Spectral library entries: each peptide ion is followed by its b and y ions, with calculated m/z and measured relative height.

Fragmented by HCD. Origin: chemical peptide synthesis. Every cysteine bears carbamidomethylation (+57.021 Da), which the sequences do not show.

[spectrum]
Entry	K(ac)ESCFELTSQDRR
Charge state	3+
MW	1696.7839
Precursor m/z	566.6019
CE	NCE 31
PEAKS
picco 166.114: 400 <y2^2>; picco 175.119: 300 <y1>; picco 300.155: 700 <b2>; picco 331.220: 400 <y2>; picco 381.696: 200 <y6^2>; picco 387.187: 200 <b3>; picco 438.238: 600 <y7^2>; picco 502.760: 300 <y8^2>; picco 576.294: 700 <y9^2>; picco 656.309: 1200 <y10^2>;
picco 699.825: 10000 <y11^2>; picco 764.346: 3999 <y12^2>

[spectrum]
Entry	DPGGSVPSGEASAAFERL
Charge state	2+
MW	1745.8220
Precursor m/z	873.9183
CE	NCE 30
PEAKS
picco 213.087: 400 <b2>; picco 270.108: 500 <b3>; picco 288.203: 300 <y2>; picco 327.130: 1200 <b4>; picco 414.162: 2300 <b5>; picco 417.246: 200 <y3>; picco 513.230: 2600 <b6>; picco 564.314: 300 <y4>; picco 617.807: 1200 <y12^2>; picco 635.351: 300 <y5>;
picco 667.341: 300 <y13^2>; picco 706.388: 200 <y6>; picco 793.420: 400 <y7>; picco 816.405: 200 <y17^2>; picco 864.457: 600 <y8>; picco 993.500: 100 <y9>; picco 1050.521: 400 <y10>; picco 1137.553: 500 <y11>; picco 1234.606: 10000 <y12>; picco 1333.675: 500 <y13>;
picco 1420.707: 300 <y14>; picco 1477.728: 100 <y15>; picco 1534.750: 200 <y16>

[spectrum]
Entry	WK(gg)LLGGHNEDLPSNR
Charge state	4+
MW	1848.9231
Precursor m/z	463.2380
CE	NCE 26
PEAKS
picco 175.119: 200 <y1>; picco 237.127: 4199 <y4^2>; picco 289.162: 600 <y2>; picco 376.194: 2300 <y3>; picco 422.207: 400 <b10^3>; picco 429.224: 600 <b2>; picco 453.751: 100 <b7^2>; picco 473.247: 6899 <y4>; picco 510.772: 200 <b8^2>; picco 542.309: 500 <b3>;
picco 575.294: 400 <b9^2>; picco 586.331: 100 <y5>; picco 598.276: 400 <y11^2>; picco 632.807: 10000 <b10^2>; picco 654.818: 100 <y12^2>; picco 655.393: 200 <b4>; picco 689.349: 1500 <b11^2>; picco 711.360: 200 <y13^2>; picco 906.494: 200 <b7>

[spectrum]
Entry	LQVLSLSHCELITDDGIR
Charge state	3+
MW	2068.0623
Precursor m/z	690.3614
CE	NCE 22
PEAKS
picco 175.119: 225 <y1>; picco 242.150: 6294 <b2>; picco 338.667: 225 <y6^2>; picco 341.218: 2135 <b3>; picco 345.224: 450 <y3>; picco 395.209: 337 <y7^2>; picco 454.302: 450 <b4>; picco 460.251: 450 <y4>; picco 541.334: 112 <b5>; picco 575.278: 674 <y5>;
picco 584.295: 1124 <b10^2>; picco 596.287: 112 <y10^2>; picco 640.837: 1686 <b11^2>; picco 664.817: 337 <y11^2>; picco 676.326: 3035 <y6>; picco 697.379: 899 <b12^2>; picco 708.333: 787 <y12^2>; picco 747.903: 225 <b13^2>; picco 764.875: 674 <y13^2>; picco 789.410: 1236 <y7>;
picco 808.391: 2585 <y14^2>; picco 864.933: 4719 <y15^2>; picco 902.494: 337 <y8>; picco 914.467: 10000 <y16^2>; picco 978.496: 337 <y17^2>; picco 1167.583: 225 <b10>; picco 1280.667: 337 <b11>

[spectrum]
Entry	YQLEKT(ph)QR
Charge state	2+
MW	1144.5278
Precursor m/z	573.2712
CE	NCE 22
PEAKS
picco 175.119: 1400 <y1>; picco 292.129: 10000 <b2>; picco 303.178: 6699 <y2>; picco 405.213: 2700 <b3>; picco 427.710: 2300 <y6^2>; picco 484.192: 800 <y3>; picco 491.740: 2100 <y7^2>; picco 534.256: 2500 <b4>; picco 612.286: 2800 <y4>; picco 662.351: 1899 <b5>;
picco 741.329: 3000 <y5>; picco 843.365: 2300 <b6>; picco 854.413: 10000 <y6>; picco 971.423: 800 <b7>

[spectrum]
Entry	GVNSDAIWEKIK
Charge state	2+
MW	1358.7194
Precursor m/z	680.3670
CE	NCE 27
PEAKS
picco 147.113: 1899 <y1>; picco 157.097: 2800 <b2>; picco 260.197: 1300 <y2>; picco 271.140: 1899 <b3>; picco 358.172: 700 <b4>; picco 388.292: 1700 <y3>; picco 473.199: 800 <b5>; picco 501.785: 200 <y8^2>; picco 517.334: 1500 <y4>; picco 544.236: 900 <b6>;
picco 545.301: 1000 <y9^2>; picco 602.322: 10000 <y10^2>; picco 651.856: 700 <y11^2>; picco 657.320: 1400 <b7>; picco 703.414: 4700 <y5>; picco 816.498: 2000 <y6>; picco 843.400: 300 <b8>; picco 887.535: 3000 <y7>; picco 972.442: 400 <b9>; picco 1002.562: 2300 <y8>;
picco 1089.594: 2800 <y9>; picco 1100.537: 300 <b10>; picco 1203.637: 2700 <y10>; picco 1213.621: 900 <b11>

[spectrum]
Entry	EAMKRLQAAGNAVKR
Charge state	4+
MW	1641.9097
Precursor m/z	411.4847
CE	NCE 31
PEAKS
picco 175.119: 5000 <y1>; picco 201.087: 1000 <b2>; picco 201.645: 1200 <y3^2>; picco 237.163: 1600 <y4^2>; picco 294.185: 600 <y5^2>; picco 303.214: 10000 <y2>; picco 322.696: 1000 <y6^2>; picco 358.214: 1600 <y7^2>; picco 393.733: 1801 <y8^2>; picco 395.239: 2400 <y11^3>;
picco 402.282: 6001 <y3>; picco 437.937: 3999 <y12^3>; picco 457.762: 200 <y9^2>; picco 473.319: 2800 <y4>; picco 481.617: 4399 <y13^3>; picco 490.273: 400 <b14^3>; picco 505.296: 1400 <y14^3>; picco 528.785: 600 <b10^2>; picco 585.806: 1000 <b11^2>; picco 587.362: 600 <y5>;
picco 592.355: 400 <y11^2>; picco 621.325: 600 <b12^2>; picco 644.384: 2200 <y6>; picco 656.402: 800 <y12^2>; picco 715.421: 600 <y7>; picco 786.458: 400 <y8>

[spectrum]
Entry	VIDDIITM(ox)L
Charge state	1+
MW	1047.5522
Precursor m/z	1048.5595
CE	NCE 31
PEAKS
picco 213.160: 2400 <b2>; picco 279.137: 3701 <y2>; picco 328.187: 1200 <b3>; picco 380.185: 3999 <y3>; picco 443.214: 10000 <b4>; picco 493.269: 700 <y4>; picco 556.298: 6099 <b5>; picco 669.382: 1000 <b6>; picco 770.429: 700 <b7>

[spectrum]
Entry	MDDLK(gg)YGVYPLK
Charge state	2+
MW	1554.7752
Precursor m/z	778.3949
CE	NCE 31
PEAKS
picco 147.113: 2900 <y1>; picco 247.075: 1100 <b2>; picco 260.197: 800 <y2>; picco 357.250: 9800 <y3>; picco 362.102: 5200 <b3>; picco 475.186: 1000 <b4>; picco 520.313: 4299 <y4>; picco 541.306: 1100 <y8^2>; picco 676.403: 4800 <y6>; picco 717.324: 1899 <b5>;
picco 839.466: 10000 <y7>; picco 880.387: 900 <b6>; picco 1036.477: 900 <b8>; picco 1081.604: 4099 <y8>; picco 1199.540: 1400 <b9>; picco 1309.715: 1000 <y10>

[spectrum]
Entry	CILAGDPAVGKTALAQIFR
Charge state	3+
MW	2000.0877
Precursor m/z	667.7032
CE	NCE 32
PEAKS
picco 175.119: 600 <y1>; picco 274.122: 6099 <b2>; picco 322.187: 300 <y2>; picco 387.206: 1899 <b3>; picco 435.271: 300 <y3>; picco 458.243: 400 <b4>; picco 524.319: 200 <y9^2>; picco 552.830: 300 <y10^2>; picco 563.330: 400 <y4>; picco 602.364: 500 <y11^2>;
picco 630.292: 300 <b6>; picco 634.367: 1100 <y5>; picco 637.883: 100 <y12^2>; picco 686.409: 10000 <y13^2>; picco 743.922: 400 <y14^2>; picco 747.451: 1000 <y6>; picco 772.433: 2200 <y15^2>; picco 807.952: 4399 <y16^2>; picco 818.488: 1300 <y7>; picco 864.494: 7002 <y17^2>;
picco 919.536: 2800 <y8>; picco 921.036: 200 <y18^2>; picco 1047.631: 700 <y9>; picco 1104.652: 3501 <y10>; picco 1203.721: 800 <y11>; picco 1274.758: 300 <y12>; picco 1371.811: 500 <y13>

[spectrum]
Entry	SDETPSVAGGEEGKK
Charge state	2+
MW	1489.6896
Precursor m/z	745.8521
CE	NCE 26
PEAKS
picco 147.113: 500 <y1>; picco 203.066: 1700 <b2>; picco 332.109: 2500 <b3>; picco 332.229: 400 <y3>; picco 433.157: 4399 <b4>; picco 461.272: 400 <y4>; picco 529.777: 6802 <y11^2>; picco 580.301: 2900 <y12^2>; picco 590.314: 100 <y5>; picco 617.241: 200 <b6>;
picco 644.823: 2200 <y13^2>; picco 647.336: 400 <y6>; picco 702.336: 300 <y14^2>; picco 704.357: 2100 <y7>; picco 716.310: 700 <b7>; picco 775.394: 3799 <y8>; picco 787.347: 400 <b8>; picco 874.463: 700 <y9>; picco 961.495: 900 <y10>; picco 1030.432: 100 <b11>;
picco 1058.548: 10000 <y11>; picco 1159.595: 500 <y12>; picco 1344.591: 200 <b14>

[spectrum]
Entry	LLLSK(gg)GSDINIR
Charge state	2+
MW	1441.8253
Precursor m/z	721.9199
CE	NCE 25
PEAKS
picco 175.119: 1200 <y1>; picco 227.175: 4299 <b2>; picco 340.259: 1300 <b3>; picco 402.246: 1100 <y3>; picco 427.292: 900 <b4>; picco 508.778: 500 <y8^2>; picco 515.330: 1300 <y4>; picco 552.294: 4099 <y9^2>; picco 608.836: 10000 <y10^2>; picco 665.378: 2000 <y11^2>;
picco 669.429: 2800 <b5>; picco 717.389: 1000 <y6>; picco 774.410: 7598 <y7>; picco 928.510: 700 <b8>; picco 1016.548: 2700 <y8>; picco 1103.580: 4299 <y9>; picco 1216.664: 2000 <y10>; picco 1268.721: 600 <b11>

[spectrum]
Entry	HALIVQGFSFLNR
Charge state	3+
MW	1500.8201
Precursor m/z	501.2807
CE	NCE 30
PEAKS
picco 175.119: 1100 <y1>; picco 209.103: 1801 <b2>; picco 267.674: 900 <b5^2>; picco 275.161: 200 <y4^2>; picco 289.162: 1100 <y2>; picco 322.187: 2500 <b3>; picco 331.703: 1000 <b6^2>; picco 360.214: 900 <b7^2>; picco 392.211: 200 <y6^2>; picco 402.246: 3701 <y3>;
picco 435.271: 8101 <b4>; picco 477.264: 200 <b9^2>; picco 534.340: 5898 <b5>; picco 549.314: 4399 <y4>; picco 636.346: 10000 <y5>; picco 662.398: 1100 <b6>; picco 719.420: 3701 <b7>; picco 783.415: 1899 <y6>; picco 840.436: 6401 <y7>; picco 866.488: 300 <b8>;
picco 968.495: 800 <y8>